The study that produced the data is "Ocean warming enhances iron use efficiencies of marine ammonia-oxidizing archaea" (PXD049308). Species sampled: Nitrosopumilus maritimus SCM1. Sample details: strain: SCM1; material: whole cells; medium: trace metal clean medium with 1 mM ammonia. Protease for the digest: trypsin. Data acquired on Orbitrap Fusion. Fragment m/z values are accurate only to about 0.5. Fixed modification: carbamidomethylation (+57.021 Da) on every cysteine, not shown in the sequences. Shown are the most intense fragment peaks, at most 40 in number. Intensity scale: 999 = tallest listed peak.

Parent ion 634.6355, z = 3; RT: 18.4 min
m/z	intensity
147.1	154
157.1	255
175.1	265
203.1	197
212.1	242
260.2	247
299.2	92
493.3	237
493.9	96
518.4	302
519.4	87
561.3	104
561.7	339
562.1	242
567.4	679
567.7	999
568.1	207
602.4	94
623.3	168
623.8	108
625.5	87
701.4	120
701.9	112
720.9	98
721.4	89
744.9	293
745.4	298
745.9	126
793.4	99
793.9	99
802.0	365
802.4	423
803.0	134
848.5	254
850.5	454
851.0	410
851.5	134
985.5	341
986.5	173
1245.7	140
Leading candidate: SDPNSGVFIHNTDEEIK
Reliability: 0.99
Modified residues: none
Error: +2.3 ppm
Matched intensity: 51%
Bonds covered: 10 of 16
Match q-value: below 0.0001
Source protein: Tyrosine--tRNA ligase (Nmar_1751, A9A2X0)
Position in protein: 232-248
Stretches of unproven order: S1-D2, G6-V7, F8-I9, N11-D13
Ion assignments: 567.7 (y15^3+), 850.5 (y15^2+), 802.0 (y14^2+), 985.5 (y8), 518.4 (y4), 744.9 (y13^2+), 175.1 (a2), 848.5 (y7), 260.2 (y2), 493.3 (y8^2+), 203.1 (b2), 986.5 (y8 isotope), 623.3 (y10^2+), 147.1 (y1), 1245.7 (y10), 701.4 (y12^2+), 519.4 (y4 isotope)